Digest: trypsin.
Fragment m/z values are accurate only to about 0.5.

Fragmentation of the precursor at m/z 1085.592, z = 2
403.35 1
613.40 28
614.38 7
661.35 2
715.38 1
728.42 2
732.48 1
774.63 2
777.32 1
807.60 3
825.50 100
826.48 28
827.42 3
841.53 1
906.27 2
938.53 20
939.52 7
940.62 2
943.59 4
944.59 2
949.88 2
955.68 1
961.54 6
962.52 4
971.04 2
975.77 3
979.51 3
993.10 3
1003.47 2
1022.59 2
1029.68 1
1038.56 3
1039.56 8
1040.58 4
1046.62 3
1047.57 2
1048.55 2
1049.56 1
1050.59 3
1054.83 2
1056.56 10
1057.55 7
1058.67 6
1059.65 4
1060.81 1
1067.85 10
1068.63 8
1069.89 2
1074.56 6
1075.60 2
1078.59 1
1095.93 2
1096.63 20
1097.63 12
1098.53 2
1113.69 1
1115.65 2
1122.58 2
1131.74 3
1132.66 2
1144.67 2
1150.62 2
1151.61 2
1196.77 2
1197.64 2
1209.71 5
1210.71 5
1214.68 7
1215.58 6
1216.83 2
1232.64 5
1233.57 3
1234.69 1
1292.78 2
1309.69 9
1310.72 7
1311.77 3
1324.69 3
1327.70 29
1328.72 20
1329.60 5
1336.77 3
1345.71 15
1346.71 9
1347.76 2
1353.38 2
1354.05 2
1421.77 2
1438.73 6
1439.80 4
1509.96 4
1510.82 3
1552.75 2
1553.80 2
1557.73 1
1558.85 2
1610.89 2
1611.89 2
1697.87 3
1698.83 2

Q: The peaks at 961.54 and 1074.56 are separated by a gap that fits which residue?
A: The gap is 113.02, which matches leucine or isoleucine (L/I), residue mass 113.08.

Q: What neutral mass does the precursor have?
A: Computed: 2169.169 Da. Method: (m/z − 1.00728) × 2.

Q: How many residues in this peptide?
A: Number of residues: 20.

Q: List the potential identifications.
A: VLFISTANDIGTIPDPLLDR 99%

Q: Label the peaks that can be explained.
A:
y5: 613.40
y6: 728.42
y7: 825.50
y8: 938.53
y9: 1039.56
y10: 1096.63
y11: 1209.71
y12: 1324.69
y13: 1438.73
y16: 1697.87
y18²⁺: 979.51
b9: 961.54
b10: 1074.56
b11: 1131.74
b12: 1232.64
b13: 1345.71
b9-H2O: 943.59
b10-H2O: 1056.56
b12-H2O: 1214.68
b13-H2O: 1327.70
a10: 1046.62
y5 iso1: 614.38
y7 iso1: 826.48
y8 iso1: 939.52
b9-H2O iso1: 944.59
b9 iso1: 962.52
y9 iso1: 1040.58
b10 iso1: 1075.60
y10 iso1: 1097.63
b11 iso1: 1132.66
y11 iso1: 1210.71
b12 iso1: 1233.57
b13 iso1: 1346.71
y13 iso1: 1439.80
y16 iso1: 1698.83

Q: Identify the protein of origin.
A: Lon protease homolog, mitochondrial (CGI_10025364, K1REJ2), residues 756 to 775; number of other genes with the same peptide: 3.

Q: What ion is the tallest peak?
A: The ion at m/z 825.50 is y7, corresponding to the last 7 residues (PDPLLDR), charge 1+.

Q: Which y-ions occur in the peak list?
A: y5, y6, y7, y8, y9, y10, y11, y12, y13, y16 and y18.

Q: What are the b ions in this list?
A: b9, b10, b11, b12 and b13.